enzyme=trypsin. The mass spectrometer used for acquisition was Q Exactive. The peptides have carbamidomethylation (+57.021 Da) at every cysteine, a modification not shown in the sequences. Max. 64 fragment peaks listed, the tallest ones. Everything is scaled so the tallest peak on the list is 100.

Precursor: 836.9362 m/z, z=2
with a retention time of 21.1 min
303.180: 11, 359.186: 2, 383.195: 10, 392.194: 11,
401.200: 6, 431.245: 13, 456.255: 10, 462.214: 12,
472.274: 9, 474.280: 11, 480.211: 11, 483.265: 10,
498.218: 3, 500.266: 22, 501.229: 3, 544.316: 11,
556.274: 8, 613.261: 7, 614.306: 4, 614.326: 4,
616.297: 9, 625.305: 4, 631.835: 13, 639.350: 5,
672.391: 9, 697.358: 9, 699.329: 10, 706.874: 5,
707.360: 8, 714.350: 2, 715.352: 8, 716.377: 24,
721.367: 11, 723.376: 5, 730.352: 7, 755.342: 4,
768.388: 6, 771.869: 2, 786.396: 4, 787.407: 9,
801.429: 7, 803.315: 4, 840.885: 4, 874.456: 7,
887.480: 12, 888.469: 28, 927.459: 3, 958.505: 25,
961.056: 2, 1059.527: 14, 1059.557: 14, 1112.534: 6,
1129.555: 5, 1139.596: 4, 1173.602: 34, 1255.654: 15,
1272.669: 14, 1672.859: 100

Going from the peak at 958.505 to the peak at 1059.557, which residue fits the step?
The gap equals 101.052 and corresponds to threonine (T), which has a residue mass of 101.048.

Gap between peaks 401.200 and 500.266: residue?
A residue mass of 99.068, that of valine (V), matches the observed gap of 99.066.

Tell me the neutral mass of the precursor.
1671.858 Da, the result of (m/z minus 1.00728) times 2.

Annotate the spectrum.
| m/z | ion |
|---|---|
| 303.180 | y2 |
| 383.195 | b4-H2O |
| 401.200 | b4 |
| 472.274 | a5 |
| 500.266 | b5 |
| 544.316 | y4 |
| 614.306 | b6 |
| 672.391 | y5 |
| 697.358 | b7-H2O |
| 706.874 | y13-H2O++ |
| 707.360 | y13-NH3++ |
| 715.352 | b7 |
| 768.388 | b8-H2O |
| 771.869 | y14-NH3++ |
| 786.396 | b8 |
| 887.480 | y7 |
| 958.505 | y8 |
| 1059.557 | y9 |
| 1112.534 | b11-NH3 |
| 1129.555 | b11 |
| 1173.602 | y10 |
| 1255.654 | y11-NH3 |
| 1272.669 | y11 |
| 1672.859 | precursor |

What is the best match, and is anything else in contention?
- LESAVNTASQQLQQR - 0.99